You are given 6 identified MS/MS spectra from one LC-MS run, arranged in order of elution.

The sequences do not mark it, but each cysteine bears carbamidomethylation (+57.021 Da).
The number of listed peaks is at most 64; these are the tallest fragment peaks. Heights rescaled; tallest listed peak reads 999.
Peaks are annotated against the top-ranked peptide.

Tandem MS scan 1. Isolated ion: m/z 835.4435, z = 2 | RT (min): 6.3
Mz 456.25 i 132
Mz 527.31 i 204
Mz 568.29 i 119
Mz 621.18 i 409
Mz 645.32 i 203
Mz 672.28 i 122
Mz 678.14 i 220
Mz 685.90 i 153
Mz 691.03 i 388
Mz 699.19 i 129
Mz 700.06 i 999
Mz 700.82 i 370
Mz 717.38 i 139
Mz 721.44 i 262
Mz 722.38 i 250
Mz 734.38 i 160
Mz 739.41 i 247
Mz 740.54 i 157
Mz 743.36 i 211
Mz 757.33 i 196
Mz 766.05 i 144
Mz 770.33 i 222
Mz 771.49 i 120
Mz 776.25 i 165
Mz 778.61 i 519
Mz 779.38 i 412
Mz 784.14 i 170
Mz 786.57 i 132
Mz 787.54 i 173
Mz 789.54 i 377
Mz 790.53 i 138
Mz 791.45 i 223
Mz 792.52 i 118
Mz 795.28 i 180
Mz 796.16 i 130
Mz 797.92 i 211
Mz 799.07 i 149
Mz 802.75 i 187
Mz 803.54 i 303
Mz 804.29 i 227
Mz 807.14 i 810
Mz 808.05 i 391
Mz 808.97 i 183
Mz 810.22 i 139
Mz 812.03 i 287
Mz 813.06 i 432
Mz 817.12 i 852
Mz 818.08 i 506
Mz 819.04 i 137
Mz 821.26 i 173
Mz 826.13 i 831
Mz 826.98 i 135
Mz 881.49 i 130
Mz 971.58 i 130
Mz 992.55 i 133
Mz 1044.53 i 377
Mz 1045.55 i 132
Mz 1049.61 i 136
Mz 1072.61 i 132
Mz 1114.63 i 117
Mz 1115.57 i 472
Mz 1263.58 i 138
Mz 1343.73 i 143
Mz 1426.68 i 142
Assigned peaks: y5 at 621.18, y6 at 734.38, y7 at 881.49, y8 at 1044.53, y9 at 1115.57, y11 at 1343.73, b5 at 456.25, b8 at 789.54, b10 at 1049.61, b12 at 1263.58, y6-NH3 at 717.38, a6 at 527.31, precursor-H2O²⁺ at 826.13, b8 13C at 790.53, y8 13C at 1045.55
Possible sequences:
- VVGAEVAYFIDVLM[Oxidation]K (0.90)
Mods: oxidation on M14
Formula: C78H124N16O22S
Share of listed intensity explained: 24%
Bond coverage: 8 of 14
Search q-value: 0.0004

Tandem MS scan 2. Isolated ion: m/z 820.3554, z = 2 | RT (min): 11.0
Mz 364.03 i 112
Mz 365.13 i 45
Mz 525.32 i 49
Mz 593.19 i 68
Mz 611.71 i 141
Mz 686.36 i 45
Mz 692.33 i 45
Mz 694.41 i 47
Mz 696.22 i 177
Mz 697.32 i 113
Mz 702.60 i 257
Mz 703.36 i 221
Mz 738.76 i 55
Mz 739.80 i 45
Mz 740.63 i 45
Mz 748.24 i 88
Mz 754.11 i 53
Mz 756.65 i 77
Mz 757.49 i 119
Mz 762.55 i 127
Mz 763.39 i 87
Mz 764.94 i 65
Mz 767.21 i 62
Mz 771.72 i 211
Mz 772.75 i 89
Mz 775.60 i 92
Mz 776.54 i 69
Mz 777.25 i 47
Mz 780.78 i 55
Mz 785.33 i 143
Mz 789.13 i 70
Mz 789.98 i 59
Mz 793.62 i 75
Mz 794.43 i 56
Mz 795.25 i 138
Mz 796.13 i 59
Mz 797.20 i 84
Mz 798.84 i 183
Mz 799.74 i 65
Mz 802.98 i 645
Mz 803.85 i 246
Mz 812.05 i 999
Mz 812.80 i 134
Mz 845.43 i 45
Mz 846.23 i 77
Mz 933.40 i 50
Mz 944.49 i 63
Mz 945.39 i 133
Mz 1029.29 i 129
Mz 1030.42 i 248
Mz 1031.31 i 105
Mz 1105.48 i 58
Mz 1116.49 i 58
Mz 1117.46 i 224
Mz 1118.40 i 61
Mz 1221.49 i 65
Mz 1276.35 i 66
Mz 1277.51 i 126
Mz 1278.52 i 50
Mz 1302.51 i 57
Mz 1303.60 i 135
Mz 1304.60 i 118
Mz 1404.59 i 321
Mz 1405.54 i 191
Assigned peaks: y3 at 364.03, y6 at 696.22, y7 at 795.25, y9 at 1029.29, y10 at 1116.49, y12 at 1302.51, y13²⁺ at 702.60, b8 at 845.43, b9 at 944.49, b12 at 1276.35, y7-H2O at 777.25, b6-H2O at 593.19, y7 13C at 796.13
Possible sequences:
- VHTGESPHVCGDCGK (0.99)
Mods: only the fixed ones
Formula: C65H102N22O24S2
Share of listed intensity explained: 16%
Bond coverage: 7 of 14
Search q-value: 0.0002

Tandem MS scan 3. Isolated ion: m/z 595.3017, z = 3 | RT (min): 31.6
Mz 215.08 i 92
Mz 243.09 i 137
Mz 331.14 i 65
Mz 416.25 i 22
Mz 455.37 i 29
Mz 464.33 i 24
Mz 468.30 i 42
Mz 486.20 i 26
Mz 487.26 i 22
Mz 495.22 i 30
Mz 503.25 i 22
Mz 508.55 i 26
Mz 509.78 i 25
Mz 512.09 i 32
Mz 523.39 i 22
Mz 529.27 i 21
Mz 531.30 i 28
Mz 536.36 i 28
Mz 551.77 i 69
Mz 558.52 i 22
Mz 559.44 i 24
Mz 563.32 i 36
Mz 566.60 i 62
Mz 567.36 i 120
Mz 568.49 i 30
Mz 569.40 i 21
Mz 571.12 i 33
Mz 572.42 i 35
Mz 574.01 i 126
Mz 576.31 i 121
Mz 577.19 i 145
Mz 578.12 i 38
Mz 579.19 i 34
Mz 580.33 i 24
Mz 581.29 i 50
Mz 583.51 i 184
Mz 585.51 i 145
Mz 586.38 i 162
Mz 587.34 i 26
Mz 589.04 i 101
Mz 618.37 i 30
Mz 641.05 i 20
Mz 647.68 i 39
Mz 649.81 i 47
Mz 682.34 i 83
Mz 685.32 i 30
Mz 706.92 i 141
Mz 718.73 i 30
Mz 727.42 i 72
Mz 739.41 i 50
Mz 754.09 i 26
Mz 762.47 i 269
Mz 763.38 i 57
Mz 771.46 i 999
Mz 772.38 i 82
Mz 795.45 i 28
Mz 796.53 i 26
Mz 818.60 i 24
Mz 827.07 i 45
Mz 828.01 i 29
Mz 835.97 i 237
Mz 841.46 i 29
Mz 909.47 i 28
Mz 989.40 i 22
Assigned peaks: y3 at 331.14, y4 at 468.30, y5 at 581.29, y6 at 682.34, y7 at 795.45, y8 at 909.47, y8²⁺ at 455.37, y10²⁺ at 585.51, y12²⁺ at 706.92, y13²⁺ at 771.46, y14²⁺ at 835.97, b2 at 243.09, b4 at 486.20, b8 at 989.40, b8²⁺ at 495.22, b12²⁺ at 727.42, y5-H2O at 563.32, y10-H2O²⁺ at 576.31, y13-H2O²⁺ at 762.47, a2 at 215.08
Possible sequences:
- LEENEM[Oxidation]INLTLHPSK (0.99)
Mods: oxidation on M6
Formula: C76H126N20O27S
Share of listed intensity explained: 56%
Bond coverage: 11 of 14
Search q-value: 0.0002

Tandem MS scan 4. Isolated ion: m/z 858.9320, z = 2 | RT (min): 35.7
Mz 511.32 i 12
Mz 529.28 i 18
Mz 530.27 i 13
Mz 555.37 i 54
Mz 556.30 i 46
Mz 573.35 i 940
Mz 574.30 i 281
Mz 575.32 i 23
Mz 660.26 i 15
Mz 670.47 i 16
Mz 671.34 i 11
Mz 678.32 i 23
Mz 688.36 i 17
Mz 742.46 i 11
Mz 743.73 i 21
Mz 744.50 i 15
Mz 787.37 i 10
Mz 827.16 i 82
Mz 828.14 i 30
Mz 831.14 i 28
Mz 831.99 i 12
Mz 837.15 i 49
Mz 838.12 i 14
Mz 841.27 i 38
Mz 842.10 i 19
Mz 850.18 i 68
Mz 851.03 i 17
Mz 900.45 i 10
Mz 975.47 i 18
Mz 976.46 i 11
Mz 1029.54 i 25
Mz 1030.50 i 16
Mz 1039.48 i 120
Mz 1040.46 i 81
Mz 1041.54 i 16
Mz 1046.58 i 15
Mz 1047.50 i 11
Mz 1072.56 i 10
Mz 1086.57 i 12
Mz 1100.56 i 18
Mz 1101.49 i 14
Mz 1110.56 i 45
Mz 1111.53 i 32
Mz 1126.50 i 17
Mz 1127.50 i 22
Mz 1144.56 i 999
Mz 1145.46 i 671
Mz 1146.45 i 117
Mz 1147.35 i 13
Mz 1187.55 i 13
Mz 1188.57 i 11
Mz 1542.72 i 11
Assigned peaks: y9 at 1039.48, y10 at 1110.56, y13²⁺ at 743.73, b6 at 678.32, precursor-H2O²⁺ at 850.18, y9 13C at 1040.46, y10 13C at 1111.53
Possible sequences:
- MVFTQAPAEIM[Oxidation]GHLR (0.90)
Mods: oxidation on M11
Formula: C75H121N21O21S2
Share of listed intensity explained: 9%
Bond coverage: 3 of 14
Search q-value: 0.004

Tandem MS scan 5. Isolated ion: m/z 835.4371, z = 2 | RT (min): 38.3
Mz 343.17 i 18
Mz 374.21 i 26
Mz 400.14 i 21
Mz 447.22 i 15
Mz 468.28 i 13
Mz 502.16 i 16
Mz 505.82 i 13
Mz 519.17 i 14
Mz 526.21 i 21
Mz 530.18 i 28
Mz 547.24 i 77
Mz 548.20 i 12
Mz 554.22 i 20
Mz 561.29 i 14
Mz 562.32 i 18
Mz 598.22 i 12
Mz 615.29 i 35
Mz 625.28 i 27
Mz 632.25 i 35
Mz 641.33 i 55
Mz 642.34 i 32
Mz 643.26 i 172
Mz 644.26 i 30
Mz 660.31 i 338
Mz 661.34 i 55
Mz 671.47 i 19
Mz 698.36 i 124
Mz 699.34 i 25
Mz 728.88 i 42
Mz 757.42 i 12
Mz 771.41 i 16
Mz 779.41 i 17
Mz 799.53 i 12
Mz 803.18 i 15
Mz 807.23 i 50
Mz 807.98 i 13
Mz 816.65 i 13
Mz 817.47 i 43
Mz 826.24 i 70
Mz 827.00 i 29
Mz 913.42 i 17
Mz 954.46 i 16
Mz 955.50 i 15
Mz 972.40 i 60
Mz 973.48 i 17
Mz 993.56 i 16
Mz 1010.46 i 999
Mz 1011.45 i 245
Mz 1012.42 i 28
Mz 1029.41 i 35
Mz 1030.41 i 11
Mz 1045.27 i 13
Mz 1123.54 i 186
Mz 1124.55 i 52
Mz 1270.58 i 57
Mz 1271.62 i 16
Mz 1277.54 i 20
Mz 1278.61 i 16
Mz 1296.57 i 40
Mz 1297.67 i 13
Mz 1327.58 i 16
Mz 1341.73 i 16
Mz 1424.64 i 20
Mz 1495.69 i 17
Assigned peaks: y3 at 374.21, y6 at 641.33, y7 at 698.36, y10 at 1010.46, y11 at 1123.54, y12 at 1270.58, y14²⁺ at 728.88, b4 at 400.14, b5 at 547.24, b6 at 660.31, b9 at 972.40, b10 at 1029.41, b13 at 1296.57, b14 at 1424.64, b15 at 1495.69, y5-H2O at 526.21, b5-NH3 at 530.18, b6-NH3 at 643.26, a6 at 632.25, b5 13C at 548.20, b6-NH3 13C at 644.26, b6 13C at 661.34, y7 13C at 699.34, b9 13C at 973.48, b10 13C at 1030.41, y11 13C at 1124.55, y12 13C at 1271.62, b13 13C at 1297.67
Possible sequences:
- NVDAFLPSQGPGLQAR (0.99)
Mods: none
Formula: C73H116N22O23
Share of listed intensity explained: 73%
Bond coverage: 9 of 15
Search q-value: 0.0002

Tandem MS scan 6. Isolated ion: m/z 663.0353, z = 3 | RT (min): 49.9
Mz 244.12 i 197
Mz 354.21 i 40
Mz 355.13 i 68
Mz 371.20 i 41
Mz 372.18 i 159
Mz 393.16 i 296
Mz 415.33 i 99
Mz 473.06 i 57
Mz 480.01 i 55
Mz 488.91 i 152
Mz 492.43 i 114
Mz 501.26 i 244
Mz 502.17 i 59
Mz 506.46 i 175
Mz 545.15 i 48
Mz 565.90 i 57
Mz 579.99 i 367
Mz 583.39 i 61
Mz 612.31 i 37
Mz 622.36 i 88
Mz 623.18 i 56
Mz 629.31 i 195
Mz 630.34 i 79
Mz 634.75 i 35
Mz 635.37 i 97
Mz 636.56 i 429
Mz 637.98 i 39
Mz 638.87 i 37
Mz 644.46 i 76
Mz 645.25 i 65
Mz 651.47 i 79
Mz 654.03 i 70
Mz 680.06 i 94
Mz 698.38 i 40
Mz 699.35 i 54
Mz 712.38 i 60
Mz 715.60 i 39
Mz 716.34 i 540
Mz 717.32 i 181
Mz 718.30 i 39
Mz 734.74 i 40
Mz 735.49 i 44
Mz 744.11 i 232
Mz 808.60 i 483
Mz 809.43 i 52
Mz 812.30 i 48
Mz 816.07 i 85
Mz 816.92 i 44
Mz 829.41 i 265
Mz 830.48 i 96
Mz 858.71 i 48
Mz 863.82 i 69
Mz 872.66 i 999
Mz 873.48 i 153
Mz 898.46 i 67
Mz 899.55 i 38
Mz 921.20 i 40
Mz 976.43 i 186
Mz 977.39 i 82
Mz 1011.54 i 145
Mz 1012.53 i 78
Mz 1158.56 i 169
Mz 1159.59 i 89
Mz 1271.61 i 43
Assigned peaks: y2 at 244.12, y3 at 372.18, y4 at 501.26, y5 at 629.31, y6 at 716.34, y7 at 829.41, y7²⁺ at 415.33, y8 at 976.43, y8²⁺ at 488.91, b3 at 371.20, b5 at 583.39, b6 at 712.38, b7 at 898.46, b8 at 1011.54, b8²⁺ at 506.46, b9 at 1158.56, b9²⁺ at 579.99, b10 at 1271.61, b10²⁺ at 636.56, b11²⁺ at 680.06, b12²⁺ at 744.11, b13²⁺ at 808.60, b14²⁺ at 872.66, b15²⁺ at 921.20, y3-NH3 at 355.13, y5-NH3 at 612.31, y6-H2O at 698.38, y6-NH3 at 699.35, y4 13C at 502.17, y5 13C at 630.34, y6 13C at 717.32, y7 13C at 830.48, b7 13C at 899.55, y8 13C at 977.39, b8 13C at 1012.53, b9 13C at 1159.59
Possible sequences:
- IEKVLEWLFISQEQPK (0.99)
Mods: none
Formula: C94H147N21O26
Share of listed intensity explained: 76%
Bond coverage: 12 of 15
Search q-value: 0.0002

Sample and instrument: Synthetic tryptic peptides representing human proteins were made in pools of about 1,000 peptides and measured by LC-MS/MS. Runs differ by peptide pool and by fragmentation method (HCD, CID, ETD, EThCD), to build a spectral library for deep-learning spectrum prediction. Experimental condition: run type: standard; material: synthetic tryptic peptide pool. Spectra were acquired by CID fragmentation; the instrument was Orbitrap Fusion ETD. Fragments were measured at unit resolution, so match them within 0.5 m/z. The sample consists of synthetic peptides.